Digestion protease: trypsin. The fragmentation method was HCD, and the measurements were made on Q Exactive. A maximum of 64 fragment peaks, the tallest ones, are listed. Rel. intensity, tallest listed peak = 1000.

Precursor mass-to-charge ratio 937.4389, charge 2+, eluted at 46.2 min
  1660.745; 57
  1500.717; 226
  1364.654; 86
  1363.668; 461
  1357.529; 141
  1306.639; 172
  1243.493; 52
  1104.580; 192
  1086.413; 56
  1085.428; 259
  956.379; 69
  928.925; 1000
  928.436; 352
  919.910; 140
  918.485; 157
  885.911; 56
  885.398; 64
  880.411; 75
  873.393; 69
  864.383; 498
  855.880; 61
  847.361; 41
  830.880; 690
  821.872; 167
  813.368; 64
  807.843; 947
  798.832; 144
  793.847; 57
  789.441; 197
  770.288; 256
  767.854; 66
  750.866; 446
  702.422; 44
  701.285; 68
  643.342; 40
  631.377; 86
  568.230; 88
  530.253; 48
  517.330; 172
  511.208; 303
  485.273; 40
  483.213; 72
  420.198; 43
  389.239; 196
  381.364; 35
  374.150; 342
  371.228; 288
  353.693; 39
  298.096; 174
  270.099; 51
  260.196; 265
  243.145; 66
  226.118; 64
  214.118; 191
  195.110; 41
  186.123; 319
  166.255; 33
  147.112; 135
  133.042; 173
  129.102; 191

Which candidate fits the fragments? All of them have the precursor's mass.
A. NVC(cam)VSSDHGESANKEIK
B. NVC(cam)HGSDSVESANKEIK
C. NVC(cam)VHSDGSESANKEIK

B: NVC(cam)HGSDSVESANKEIK.

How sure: 0.99
Peak annotations:
y1-18 129.102
Imm-C(cam) 133.042
y1 147.112
a2 186.123
b2 214.118
internal-NK 243.145
y2 260.196
internal-C(cam)H-28 270.099
internal-C(cam)H 298.096
y3-18 371.228
b3 374.150
y3 389.239
a4 483.213
internal-NKEI 485.273
b4 511.208
y4 517.330
b5 568.230
y5 631.377
y6 702.422
y14^2 750.866
b7 770.288
y7 789.441
b15-18^2 798.832
b15^2 807.843
y15-18^2 821.872
y15^2 830.880
b16-17^2 855.880
b16^2 864.383
y16^2 880.411
y8 918.485
parent-18^2 928.436
parent-17^2 928.925
b9 956.379
b10 1085.428
y10 1104.580
b12 1243.493
y12 1306.639
b13 1357.529
y13 1363.668
y14 1500.717
y15 1660.745